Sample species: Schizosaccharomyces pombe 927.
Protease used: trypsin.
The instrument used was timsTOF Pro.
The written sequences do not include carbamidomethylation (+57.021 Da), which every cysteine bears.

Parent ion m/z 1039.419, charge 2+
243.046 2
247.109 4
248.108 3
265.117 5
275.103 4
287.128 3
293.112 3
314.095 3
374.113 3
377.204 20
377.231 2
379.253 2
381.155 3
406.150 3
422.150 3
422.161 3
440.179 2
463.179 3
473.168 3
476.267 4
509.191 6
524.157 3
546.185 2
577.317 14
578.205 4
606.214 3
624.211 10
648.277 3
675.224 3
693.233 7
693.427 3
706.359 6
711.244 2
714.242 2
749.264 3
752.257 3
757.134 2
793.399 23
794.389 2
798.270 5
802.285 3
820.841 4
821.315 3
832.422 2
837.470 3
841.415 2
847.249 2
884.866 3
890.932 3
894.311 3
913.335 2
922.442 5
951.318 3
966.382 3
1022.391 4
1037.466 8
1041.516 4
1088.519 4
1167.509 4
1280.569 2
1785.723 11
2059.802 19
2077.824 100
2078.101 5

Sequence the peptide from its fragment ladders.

The precursor at m/z 1039.419, charge 2+, has a neutral mass of 2076.823 Da.

The y ions, taken from the C-terminus, build up from water plus a proton (19.018):
y(n) 377.204: +358.186 = an unread stretch
y(n) 476.267: +99.063 = V
y(n) 577.317: +101.050 = T
y(n) 706.359: +129.042 = E
y(n) 793.399: +87.040 = S
y(n) 922.442: +129.043 = E
y(n) 1037.466: +115.024 = D
y(n) 1280.569: +243.103 = a mass that would fit D + K, or D + Q, or E + N, or G + W
y(n) 1785.723: +505.154 = an unread stretch
From the end of the y ladder to the whole peptide (MH+): 292.11 = a mass that would fit E + Y

b series (read from the N-terminus; start 1.007, a proton):
b2 293.112: +292.105 = a mass that would fit E + Y
b3 422.161: +129.049 = E
b4 509.191: +87.030 = S
b5 624.211: +115.020 = D
b6 711.244: +87.033 = S
b7 798.270: +87.026 = S

Sequence with mass gaps: [gap 292.105]ESDSS[gap 243.103]DESETV[gap 358.186].

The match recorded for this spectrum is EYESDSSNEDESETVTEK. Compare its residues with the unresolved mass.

EY weighs 292.106, for the gap of 292.105.
NE weighs 243.086, for the gap of 243.103.
TEK weighs 358.185, for the gap of 358.186.
Whole peptide: calculated 2076.813 Da, measured 2076.823.

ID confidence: 0.99
Matched peaks: 265.117 a2, 275.103 b2-18, 293.112 b2, 377.204 y3, 422.161 b3, 476.267 y4, 509.191 b4, 577.317 y5, 606.214 b5-18, 624.211 b5, 693.233 b6-18, 706.359 y6, 711.244 b6, 793.399 y7, 798.270 b7, 894.311 b8-18, 922.442 y8, 966.382 y17-17^2, 1037.466 y9, 1280.569 y11, 1785.723 y16, 2077.824 parent